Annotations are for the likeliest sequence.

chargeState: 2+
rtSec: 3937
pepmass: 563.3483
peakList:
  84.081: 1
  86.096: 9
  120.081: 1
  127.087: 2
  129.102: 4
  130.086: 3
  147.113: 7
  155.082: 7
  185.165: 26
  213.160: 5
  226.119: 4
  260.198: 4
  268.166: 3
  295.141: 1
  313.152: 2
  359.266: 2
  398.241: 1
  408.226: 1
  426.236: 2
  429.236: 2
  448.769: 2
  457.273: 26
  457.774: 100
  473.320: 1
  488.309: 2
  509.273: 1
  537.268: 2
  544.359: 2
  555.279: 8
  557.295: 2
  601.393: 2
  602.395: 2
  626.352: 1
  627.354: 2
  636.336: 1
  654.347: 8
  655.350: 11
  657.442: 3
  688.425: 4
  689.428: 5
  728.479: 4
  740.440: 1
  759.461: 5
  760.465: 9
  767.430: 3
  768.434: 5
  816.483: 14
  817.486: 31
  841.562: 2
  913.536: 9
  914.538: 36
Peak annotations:
* 147.113 = y1 +K
* 260.198 = y2 +I
* 359.266 = y3 +V
* 488.309 = y4 +E
* 601.393 = y5 +L
* 688.425 = y6 +S
* 759.461 = y7 +A
* 816.483 = y8 +G
* 913.536 = y9 +P
* 457.273 = y9^2+
* 213.160 = b2 +VI
* 767.430 = b8
* 129.102 = y1-H2O
* 130.086 = y1-NH3
* 185.165 = a2
* 226.119 = internal PGA
* 268.166 = internal IPG
* 313.152 = internal PGAS
* 426.236 = internal PGASL
* 429.236 = internal SLEV
* 555.279 = internal PGASLE
* 84.081 = immonium K-NH3
* 86.096 = immonium L/I
Assignment: VIPGASLEVIK (99%)
Modified residues: none | Molecular formula: C52H92N12O15 | Theoretical neutral mass: 1124.6805 Da | Bond coverage: 9 of 10 | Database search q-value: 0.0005 | Protein: AB hydrolase-1 domain-containing protein (KIW84_052192, A0A9D4WPN5) | Position in protein: 414-424 | Protein's organism: Pisum sativum | Neutral mass: 1124.682 Da | Order taken from the database: V1-I2

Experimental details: Species sampled: Lathyrus oleraceus. Proteolytic enzyme: trypsin. Instrument used: Orbitrap Eclipse.